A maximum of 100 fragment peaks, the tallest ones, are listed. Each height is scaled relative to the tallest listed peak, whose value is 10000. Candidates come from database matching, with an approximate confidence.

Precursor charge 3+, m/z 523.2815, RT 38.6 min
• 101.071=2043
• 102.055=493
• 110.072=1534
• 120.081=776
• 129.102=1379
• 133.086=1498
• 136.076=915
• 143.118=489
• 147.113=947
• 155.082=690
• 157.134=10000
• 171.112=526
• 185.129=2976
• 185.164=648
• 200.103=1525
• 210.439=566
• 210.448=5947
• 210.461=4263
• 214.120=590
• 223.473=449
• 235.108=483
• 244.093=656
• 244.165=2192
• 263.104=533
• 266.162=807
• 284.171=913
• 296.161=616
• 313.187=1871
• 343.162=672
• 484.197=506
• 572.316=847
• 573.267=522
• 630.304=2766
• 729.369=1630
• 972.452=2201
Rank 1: AIQAIVNEVC(cam)SVHK
Est. probability: 0.99
Next best: none found
Modified residues: carbamidomethylation on C10
Intensity explained: 62%
Cleavages seen: 7 of 13
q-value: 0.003
Neutral mass: 1566.823 Da
Order taken from the database: A1-I2, A4-V6, N7-E8, C10-V12
What each peak is:
157.134 a2
185.129 b2
630.304 y5
972.452 y8
101.071 Imm-Q
313.187 b3
729.369 y6
110.072 Imm-H
200.103 int. QA
129.102 y1-H2O
147.113 y1
284.171 y2
266.162 y2-H2O
343.162 int. VNE
244.093 int. NE
296.161 b3-NH3
214.120 int. VN
484.197 int. C(cam)SVH
102.055 Imm-E

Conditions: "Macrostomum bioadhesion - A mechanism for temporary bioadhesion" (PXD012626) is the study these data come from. Organism of origin: Macrostomum lignano. Sample conditions: strain: DV1; material: tail tissue; extract: deglycosylated. Proteins were cut into peptides with trypsin. How were the spectra acquired? On Q Exactive, using HCD.